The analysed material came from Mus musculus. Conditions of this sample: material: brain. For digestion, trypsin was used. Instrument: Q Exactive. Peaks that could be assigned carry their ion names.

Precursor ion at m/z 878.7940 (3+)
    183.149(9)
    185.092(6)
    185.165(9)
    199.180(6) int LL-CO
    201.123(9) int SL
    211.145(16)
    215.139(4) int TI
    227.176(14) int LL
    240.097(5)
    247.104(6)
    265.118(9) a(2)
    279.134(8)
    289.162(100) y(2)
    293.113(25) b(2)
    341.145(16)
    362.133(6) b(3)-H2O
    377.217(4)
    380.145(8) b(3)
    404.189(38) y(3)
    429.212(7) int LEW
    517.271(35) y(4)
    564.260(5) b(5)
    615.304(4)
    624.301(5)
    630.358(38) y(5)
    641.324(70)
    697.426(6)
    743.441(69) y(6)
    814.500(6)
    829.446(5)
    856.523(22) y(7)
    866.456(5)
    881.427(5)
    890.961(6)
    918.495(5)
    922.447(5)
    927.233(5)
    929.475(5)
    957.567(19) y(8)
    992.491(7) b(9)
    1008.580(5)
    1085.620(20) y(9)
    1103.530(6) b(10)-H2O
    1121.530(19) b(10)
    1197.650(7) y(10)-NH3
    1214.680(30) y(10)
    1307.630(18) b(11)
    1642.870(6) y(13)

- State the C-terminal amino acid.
  R = arginine.

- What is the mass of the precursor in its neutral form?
  2633.360 Da. Working: subtract the proton mass 1.00728 from the m/z, then multiply by 3.

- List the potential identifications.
  YESLASDLLEWIEQTIIILN[Deamidated]NR
Match probability: 98%

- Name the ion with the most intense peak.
  That peak, m/z 289.162, is y(2): the last 2 residues (NR), charge 1+.